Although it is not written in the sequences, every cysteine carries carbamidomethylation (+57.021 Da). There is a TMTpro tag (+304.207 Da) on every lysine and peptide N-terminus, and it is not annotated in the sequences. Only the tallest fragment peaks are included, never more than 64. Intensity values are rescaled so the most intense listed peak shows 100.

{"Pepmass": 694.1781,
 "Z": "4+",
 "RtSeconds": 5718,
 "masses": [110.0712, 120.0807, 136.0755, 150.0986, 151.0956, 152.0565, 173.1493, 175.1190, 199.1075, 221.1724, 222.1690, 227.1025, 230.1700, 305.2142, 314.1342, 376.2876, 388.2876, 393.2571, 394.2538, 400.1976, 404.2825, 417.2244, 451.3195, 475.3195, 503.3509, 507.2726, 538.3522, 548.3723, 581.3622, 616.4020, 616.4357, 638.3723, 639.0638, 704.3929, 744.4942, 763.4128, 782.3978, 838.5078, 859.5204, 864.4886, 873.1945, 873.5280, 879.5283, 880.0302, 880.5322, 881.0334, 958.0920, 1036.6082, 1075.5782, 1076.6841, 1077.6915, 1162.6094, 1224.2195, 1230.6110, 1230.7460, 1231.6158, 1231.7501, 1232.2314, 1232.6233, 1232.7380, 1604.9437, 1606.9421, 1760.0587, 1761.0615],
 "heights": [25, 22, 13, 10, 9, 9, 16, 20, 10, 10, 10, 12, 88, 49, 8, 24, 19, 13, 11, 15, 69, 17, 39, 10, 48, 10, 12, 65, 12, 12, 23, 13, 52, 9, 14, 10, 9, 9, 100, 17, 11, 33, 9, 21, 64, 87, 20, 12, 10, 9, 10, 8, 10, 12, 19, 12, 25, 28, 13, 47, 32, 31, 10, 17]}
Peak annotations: y1 = 451.3195, y2 = 548.3723, y6++ = 616.4020, y12++ = 958.0920, y12+++ = 639.0638, b1 = 404.2825, b2 = 503.3509, b3 = 616.4357, b4 = 744.4942, b5 = 859.5204, b8++ = 638.3723, a1 = 376.2876, internal PYR = 417.2244, internal PGPPGK = 838.5078, Y immonium = 136.0755, cleaved tag = 305.2142
Peptide call: VVIQDPYRLPGPPGKPK
ID confidence: high
Close rivals: nothing close
Molecular formula: C111[13C]21H216N26[15N]6O31
Monoisotopic mass: 2772.6836 Da
Error: -0.1 ppm
Backbone bonds with an ion: 9 of 16
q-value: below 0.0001
Protein: Titin (TTN, Q8WZ42)
Precursor neutral mass: 2772.683 Da

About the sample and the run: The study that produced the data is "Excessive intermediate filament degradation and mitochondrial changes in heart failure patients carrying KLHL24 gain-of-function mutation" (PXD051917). Species of origin: Homo sapiens. enzyme=trypsin. Acquisition: HCD on Orbitrap Exploris 480.